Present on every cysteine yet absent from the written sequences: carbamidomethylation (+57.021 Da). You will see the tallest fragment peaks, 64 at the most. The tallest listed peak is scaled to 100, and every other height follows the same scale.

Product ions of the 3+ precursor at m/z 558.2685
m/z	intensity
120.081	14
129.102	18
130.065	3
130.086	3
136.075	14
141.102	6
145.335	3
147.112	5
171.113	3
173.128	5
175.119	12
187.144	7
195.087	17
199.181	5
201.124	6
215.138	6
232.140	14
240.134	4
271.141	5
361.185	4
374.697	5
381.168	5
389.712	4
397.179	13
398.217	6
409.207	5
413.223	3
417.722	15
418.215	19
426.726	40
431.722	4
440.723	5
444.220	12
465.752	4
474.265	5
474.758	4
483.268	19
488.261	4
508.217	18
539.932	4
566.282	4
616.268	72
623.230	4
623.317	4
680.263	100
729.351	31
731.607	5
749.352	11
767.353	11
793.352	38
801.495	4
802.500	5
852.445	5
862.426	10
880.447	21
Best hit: HGWK[GG]GSLLGDM[Oxidation]EGR - 0.99
Modified residues: a diglycine remnant of ubiquitin on K4 and oxidation on M11
Molecular formula: C70H109N23O23S
Calculated mass: 1671.7787 Da
Precursor mass error: +2.9 ppm
Cleavages seen: 9 of 13
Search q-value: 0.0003
Source protein: E3 ubiquitin-protein ligase RNF213 (Rnf213, E9Q555)
Residues: 924-937
Species: Mus musculus
Precursor neutral mass: 1671.784 Da
Annotated peaks:
ion	m/z
internal-LG	171.113
internal-SL-CO	173.128
y1	175.119
b2	195.087
internal-SL	201.124
y2	232.140
y3	361.185
b3	381.168
y7++	397.179
b7-H2O++	431.722
b7++	440.723
y4-CH4SO	444.220
b8-H2O++	488.261
y4	508.217
y6-CH4SO	616.268
y6	680.263
y7-CH4SO	729.351
b6-H2O	749.352
b6	767.353
y7	793.352
a7	852.445
b7-H2O	862.426
b7	880.447

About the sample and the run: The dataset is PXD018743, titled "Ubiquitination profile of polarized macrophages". Biological source: Mus musculus. Experimental condition: material: macrophages; treatment: vehicle (PBS); extract: K-ε-GG ubiquitin remnant peptide enrichment. Proteins were subjected to digestion with trypsin. MS instrument: Q Exactive | fragmentation: HCD.